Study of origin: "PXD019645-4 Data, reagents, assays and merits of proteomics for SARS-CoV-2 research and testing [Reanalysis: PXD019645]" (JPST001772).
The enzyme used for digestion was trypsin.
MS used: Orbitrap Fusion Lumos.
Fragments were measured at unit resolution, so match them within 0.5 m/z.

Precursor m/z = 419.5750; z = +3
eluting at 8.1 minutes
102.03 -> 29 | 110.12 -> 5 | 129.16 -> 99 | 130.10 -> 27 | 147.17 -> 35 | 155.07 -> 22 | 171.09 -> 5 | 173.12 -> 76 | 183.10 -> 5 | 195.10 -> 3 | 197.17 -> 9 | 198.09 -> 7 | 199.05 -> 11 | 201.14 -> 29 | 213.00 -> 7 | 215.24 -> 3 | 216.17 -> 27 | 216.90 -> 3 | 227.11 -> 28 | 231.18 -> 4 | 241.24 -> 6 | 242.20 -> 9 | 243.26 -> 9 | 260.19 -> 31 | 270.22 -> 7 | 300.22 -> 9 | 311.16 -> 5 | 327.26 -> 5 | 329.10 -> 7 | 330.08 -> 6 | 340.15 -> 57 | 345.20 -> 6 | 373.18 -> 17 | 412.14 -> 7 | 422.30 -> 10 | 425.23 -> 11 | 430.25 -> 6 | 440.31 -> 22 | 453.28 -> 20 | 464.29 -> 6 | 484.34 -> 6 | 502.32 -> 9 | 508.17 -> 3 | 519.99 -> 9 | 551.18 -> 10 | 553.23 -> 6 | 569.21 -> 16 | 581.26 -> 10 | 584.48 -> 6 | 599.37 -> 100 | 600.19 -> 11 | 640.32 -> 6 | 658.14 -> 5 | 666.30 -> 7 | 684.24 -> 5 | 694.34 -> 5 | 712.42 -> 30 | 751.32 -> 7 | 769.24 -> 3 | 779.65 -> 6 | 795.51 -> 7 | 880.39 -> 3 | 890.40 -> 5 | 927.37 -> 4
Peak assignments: 147.17 is y1 | 260.19 is y2 | 373.18 is y3 | 502.32 is y4 | 599.37 is y5 | 300.22 is y5++ | 712.42 is y6 | 464.29 is y8++ | 201.14 is b2 | 129.16 is y1-H2O | 242.20 is y2-H2O | 484.34 is y4-H2O | 519.99 is y9-H2O++ | 183.10 is b2-H2O | 640.32 is b6-H2O | 173.12 is a2 | 600.19 is y5 M+1
Matches:
* AEESKLPEILK: almost certain, 99%
Mods: none
Chemical formula: C56H97N13O19
Calculated monoisotopic mass: 1255.7024 Da
Backbone bonds with an ion: 8 of 10
Order not shown by the fragments: A1-E2, S4-K5